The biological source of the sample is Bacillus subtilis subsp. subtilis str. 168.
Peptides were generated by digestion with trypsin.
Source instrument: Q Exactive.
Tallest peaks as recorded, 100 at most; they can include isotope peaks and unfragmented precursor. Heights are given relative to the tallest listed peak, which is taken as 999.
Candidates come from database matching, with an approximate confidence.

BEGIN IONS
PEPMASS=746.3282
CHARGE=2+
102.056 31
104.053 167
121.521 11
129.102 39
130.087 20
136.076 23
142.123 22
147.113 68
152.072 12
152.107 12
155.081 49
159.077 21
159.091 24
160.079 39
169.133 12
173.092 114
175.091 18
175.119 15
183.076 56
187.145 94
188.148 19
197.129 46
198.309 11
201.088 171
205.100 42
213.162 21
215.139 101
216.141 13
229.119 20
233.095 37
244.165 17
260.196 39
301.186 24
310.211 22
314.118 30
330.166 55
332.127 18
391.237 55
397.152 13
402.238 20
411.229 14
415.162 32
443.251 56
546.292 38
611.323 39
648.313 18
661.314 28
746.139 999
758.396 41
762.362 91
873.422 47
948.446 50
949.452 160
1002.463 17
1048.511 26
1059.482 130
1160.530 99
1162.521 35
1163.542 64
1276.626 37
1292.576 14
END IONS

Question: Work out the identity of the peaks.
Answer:
y1+: 147.113
y2+: 260.196
y3+: 391.237
y5+: 611.323
y6+: 758.396
y7+: 873.422
y8+: 1002.463
y9+: 1059.482
y10+: 1160.530
b2+: 201.088
b3+: 332.127
y1-H2O+: 129.102
y1-NH3+: 130.087
b2-H2O+: 183.076
b3-H2O+: 314.118
b4-H2O+: 415.162
a1+: 102.056
a2+: 173.092
int TG: 159.077
int MT-CO: 205.100
int MT: 233.095
immonium M: 104.053
immonium Y: 136.076

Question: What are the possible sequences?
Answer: {"EAMTGEDFGYMLK": "99%"}